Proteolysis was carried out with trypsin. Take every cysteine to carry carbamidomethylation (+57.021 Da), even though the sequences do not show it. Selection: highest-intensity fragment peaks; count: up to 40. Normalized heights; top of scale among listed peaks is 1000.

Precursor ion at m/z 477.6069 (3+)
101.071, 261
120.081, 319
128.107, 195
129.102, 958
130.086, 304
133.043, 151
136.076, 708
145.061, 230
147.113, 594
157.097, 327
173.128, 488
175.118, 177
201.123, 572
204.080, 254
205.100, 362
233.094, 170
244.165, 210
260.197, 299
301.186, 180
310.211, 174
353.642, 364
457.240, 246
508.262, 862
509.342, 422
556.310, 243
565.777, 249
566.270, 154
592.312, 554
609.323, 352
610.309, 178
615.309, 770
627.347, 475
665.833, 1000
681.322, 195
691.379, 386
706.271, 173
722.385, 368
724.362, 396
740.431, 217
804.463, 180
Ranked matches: {"KAEQVAIVADKMK": 0.99}
Modified residues: none
Molecular formula: C62H111N17O19S
Precursor mass error: +1.8 ppm
Intensity explained: 31%
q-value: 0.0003
Residues the ladder does not order: K1-Q4, A9-M12
Explained peaks: 147.113 y(1) | 592.312 y(5) | 691.379 y(6) | 804.463 y(7) | 457.240 b(4) | 556.310 b(5) | 627.347 b(6) | 740.431 b(7) | 129.102 y(1)-H2O | 130.086 y(1)-NH3 | 301.186 a(3) | 101.071 Imm-Q